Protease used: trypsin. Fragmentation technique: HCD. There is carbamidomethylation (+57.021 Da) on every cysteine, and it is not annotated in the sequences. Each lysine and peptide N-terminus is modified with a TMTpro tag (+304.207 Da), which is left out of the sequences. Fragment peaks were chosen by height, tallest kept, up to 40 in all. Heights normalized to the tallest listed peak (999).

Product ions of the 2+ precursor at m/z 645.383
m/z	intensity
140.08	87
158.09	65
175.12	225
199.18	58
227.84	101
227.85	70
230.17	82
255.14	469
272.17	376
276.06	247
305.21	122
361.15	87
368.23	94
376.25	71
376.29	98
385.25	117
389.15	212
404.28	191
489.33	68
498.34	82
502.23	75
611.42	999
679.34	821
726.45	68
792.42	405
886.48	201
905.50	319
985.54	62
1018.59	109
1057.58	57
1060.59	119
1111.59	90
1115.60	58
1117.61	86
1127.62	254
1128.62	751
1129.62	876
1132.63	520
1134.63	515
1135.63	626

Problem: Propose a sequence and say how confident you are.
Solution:
* VCDIILPR: 0.99

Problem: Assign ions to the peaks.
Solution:
- y1-NH3, 158.09
- y1, 175.12
- y2-NH3, 255.14
- y2, 272.17
- internal CD, 276.06
- intact tag, 305.21
- y3-NH3, 368.23
- a1, 376.29
- y3, 385.25
- internal CDI, 389.15
- b1, 404.28
- y4, 498.34
- internal CDII, 502.23
- y5, 611.42
- b3, 679.34
- y6, 726.45
- b4, 792.42
- y7, 886.48
- b5, 905.50
- b6, 1018.59

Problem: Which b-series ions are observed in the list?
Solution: b1, b3, b4, b5 and b6.

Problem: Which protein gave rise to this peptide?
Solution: Pre-mRNA-splicing factor 38A (PRPF38A, Q8NAV1), residues 157 to 164.

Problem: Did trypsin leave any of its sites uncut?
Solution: The peptide contains none.